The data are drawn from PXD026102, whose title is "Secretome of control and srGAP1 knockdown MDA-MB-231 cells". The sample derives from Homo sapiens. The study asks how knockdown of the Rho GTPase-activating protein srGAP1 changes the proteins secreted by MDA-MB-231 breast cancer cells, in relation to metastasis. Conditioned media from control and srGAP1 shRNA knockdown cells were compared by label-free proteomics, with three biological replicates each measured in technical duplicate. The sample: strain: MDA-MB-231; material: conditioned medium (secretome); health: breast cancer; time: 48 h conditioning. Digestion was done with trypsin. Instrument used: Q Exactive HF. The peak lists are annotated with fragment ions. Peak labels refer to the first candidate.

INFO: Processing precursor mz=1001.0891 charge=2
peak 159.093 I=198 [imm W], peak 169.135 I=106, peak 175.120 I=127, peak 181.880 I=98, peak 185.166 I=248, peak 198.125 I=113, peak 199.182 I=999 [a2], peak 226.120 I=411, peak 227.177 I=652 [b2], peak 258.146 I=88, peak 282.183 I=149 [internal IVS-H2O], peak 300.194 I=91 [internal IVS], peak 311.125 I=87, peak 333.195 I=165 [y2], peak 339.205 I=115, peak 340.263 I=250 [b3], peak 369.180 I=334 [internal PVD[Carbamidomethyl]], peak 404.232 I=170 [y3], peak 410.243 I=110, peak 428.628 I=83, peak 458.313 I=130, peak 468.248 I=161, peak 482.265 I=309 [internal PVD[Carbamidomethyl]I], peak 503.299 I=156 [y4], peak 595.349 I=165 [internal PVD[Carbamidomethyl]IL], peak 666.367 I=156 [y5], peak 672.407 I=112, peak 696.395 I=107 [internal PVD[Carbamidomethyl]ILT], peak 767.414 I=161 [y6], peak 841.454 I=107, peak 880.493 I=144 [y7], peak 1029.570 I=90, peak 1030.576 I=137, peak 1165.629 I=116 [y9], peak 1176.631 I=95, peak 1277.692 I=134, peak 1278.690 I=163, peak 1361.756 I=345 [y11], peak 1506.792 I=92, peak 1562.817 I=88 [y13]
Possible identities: {"LLIVSNPVD[Carbamidomethyl]ILTYVAWK": "65%", "LIIVSNPVD[Carbamidomethyl]ILTYVAWK": "10%"}